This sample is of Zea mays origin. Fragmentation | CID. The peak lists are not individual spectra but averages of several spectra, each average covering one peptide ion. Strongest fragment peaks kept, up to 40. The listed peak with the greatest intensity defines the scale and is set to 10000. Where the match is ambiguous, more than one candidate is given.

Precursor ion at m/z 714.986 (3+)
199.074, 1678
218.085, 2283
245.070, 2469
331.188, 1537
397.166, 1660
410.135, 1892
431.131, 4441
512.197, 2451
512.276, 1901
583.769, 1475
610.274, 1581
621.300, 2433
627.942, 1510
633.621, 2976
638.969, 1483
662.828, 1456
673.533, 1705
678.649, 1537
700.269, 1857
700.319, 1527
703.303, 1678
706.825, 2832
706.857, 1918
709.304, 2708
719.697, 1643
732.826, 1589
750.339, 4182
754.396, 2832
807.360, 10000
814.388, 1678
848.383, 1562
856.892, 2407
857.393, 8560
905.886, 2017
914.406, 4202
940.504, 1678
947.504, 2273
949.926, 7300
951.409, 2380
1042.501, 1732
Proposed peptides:
#1 DEADVNSNDQDSVLEHLDK - very strong, 99%
Calculated mass: 2141.9349 Da; Order not fixed by the main ion series: D1-E2, N8-D11, S12-V13, L14-E15, H16-K19
Matched peaks:
512.276,y4
754.396,y6 +LE
940.504,y8 +SV
706.825,y12²⁺
750.339,y13²⁺ +S
807.360,y14²⁺ +N
856.892,y15²⁺ +V
914.406,y16²⁺ +D
949.926,y17²⁺ +A
633.621,y17³⁺
245.070,b2 +DE
431.131,b4 +AD
848.383,y15-NH3²⁺
905.886,y16-NH3²⁺
512.197,b5-H2O
709.304,parent-NH3³⁺